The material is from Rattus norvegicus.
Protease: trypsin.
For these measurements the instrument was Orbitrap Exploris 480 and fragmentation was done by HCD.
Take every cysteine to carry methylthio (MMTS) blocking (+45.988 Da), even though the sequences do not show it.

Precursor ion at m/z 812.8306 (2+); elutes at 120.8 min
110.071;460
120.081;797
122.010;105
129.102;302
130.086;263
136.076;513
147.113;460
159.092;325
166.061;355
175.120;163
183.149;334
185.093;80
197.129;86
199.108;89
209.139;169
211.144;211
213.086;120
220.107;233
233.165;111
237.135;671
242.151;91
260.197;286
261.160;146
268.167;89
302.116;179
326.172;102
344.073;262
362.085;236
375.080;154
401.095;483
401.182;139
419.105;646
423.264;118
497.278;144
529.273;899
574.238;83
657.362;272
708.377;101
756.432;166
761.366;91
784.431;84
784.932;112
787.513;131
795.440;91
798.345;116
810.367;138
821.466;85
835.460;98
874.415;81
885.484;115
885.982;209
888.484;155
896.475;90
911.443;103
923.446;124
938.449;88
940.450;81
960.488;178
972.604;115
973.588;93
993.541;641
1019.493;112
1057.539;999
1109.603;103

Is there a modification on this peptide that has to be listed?
Affirmative: cyclisation to pyroglutamate on the N-terminus and oxidation on M8.

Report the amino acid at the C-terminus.
Lysine, symbol K.

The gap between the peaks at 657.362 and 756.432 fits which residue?
The step is 99.070; valine (V) has residue mass 99.068 and matches it.

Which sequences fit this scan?
[-17.0265]-QCTGCPGM[+15.9949]VSFYIK
ID confidence: 0.90
Other candidates: none

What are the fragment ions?
* 120.081 = immonium F
* 129.102 = y1-H2O
* 130.086 = y1-NH3
* 136.076 = immonium Y
* 147.113 = y1
* 260.197 = y2
* 302.116 = int. PGM[+15.9949]
* 344.073 = b3-H2O
* 362.085 = b3
* 401.095 = b4-H2O
* 419.105 = b4
* 423.264 = y3
* 497.278 = y9-CH4SO²⁺
* 529.273 = y9²⁺
* 657.362 = y5
* 756.432 = y6
* 960.488 = y8
* 993.541 = y9-CH4SO
* 1057.539 = y9

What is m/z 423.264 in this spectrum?
You are looking at y3 at m/z 423.264, which corresponds to the last 3 residues (YIK), charge 1+.

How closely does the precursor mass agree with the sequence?
Taking 812.8205 as the calculated m/z, the error equals +12.5 ppm.